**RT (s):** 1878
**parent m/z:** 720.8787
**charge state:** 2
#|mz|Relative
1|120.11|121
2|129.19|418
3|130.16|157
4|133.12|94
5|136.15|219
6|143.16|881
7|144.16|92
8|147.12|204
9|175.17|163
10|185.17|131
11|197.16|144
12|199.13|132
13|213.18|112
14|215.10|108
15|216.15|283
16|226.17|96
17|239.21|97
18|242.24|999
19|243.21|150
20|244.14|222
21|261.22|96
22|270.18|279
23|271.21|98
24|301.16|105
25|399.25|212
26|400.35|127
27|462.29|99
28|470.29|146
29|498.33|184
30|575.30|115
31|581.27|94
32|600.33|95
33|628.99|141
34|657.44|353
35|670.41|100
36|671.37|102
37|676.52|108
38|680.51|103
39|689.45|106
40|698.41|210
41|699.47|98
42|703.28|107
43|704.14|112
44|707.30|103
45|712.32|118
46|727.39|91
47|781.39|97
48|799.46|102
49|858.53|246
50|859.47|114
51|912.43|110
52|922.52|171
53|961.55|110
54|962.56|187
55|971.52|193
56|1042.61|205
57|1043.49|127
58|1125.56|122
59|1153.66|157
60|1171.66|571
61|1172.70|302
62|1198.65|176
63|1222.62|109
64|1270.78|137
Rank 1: [Carbamidomethyl]-LVEALC[Carbamidomethyl]AEHTIK
Confidence in the match: 85%
Modified residues: carbamidomethylation on the N-terminus and carbamidomethylation on C6 | Formula: C62H105N17O20S | Calculated mass: 1439.7443 Da | Backbone bonds with an ion: 8 of 11 | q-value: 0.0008 | Protein's organism: Exaiptasia diaphana | Measured neutral mass: 1439.743 Da | Order taken from the database: A7-E8, H9-I11
Peak labels:
y1: 147.12
y4: 498.33
y6: 698.41
y7: 858.53
y8: 971.52
y9: 1042.61
y10: 1171.66
y11: 1270.78
b2: 270.18
b3: 399.25
b4: 470.29
y1-H2O: 129.19
a1: 143.16
a2: 242.24
y6 iso1: 699.47
y7 iso1: 859.47
y9 iso1: 1043.49
y10 iso1: 1172.70

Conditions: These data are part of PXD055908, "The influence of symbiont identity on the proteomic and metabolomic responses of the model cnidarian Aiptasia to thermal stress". The material is from Exaiptasia diaphana. Recorded for this sample: material: host tissue fraction (symbionts removed). Protease: trypsin. Peptides were fragmented with HCD and the spectra were recorded on Orbitrap Fusion Lumos. MS2 resolution: low (0.5 m/z tolerance).